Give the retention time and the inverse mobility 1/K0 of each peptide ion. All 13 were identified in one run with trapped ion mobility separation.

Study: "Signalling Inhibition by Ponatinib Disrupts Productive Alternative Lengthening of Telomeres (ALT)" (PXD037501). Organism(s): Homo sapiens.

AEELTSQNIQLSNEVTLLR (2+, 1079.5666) RT 73.1 min; 1/K0 = 1.125
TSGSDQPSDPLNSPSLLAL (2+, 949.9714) RT 82.4 min; 1/K0 = 1.077
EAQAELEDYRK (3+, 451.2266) RT 16.6 min; 1/K0 = 0.720
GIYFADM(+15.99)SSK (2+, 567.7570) RT 28.3 min; 1/K0 = 0.837
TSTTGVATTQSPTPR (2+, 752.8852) RT 16.7 min; 1/K0 = 0.937
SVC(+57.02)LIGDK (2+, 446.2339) RT 23.8 min; 1/K0 = 0.746
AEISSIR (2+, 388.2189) RT 14.9 min; 1/K0 = 0.720
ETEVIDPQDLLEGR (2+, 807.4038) RT 72.4 min; 1/K0 = 0.992
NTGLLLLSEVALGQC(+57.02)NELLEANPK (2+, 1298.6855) RT 85.1 min; 1/K0 = 1.272
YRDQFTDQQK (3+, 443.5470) RT 12.6 min; 1/K0 = 0.712
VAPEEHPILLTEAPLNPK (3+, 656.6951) RT 55.9 min; 1/K0 = 0.844
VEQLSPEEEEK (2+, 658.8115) RT 19.6 min; 1/K0 = 0.885
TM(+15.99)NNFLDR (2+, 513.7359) RT 22.1 min; 1/K0 = 0.810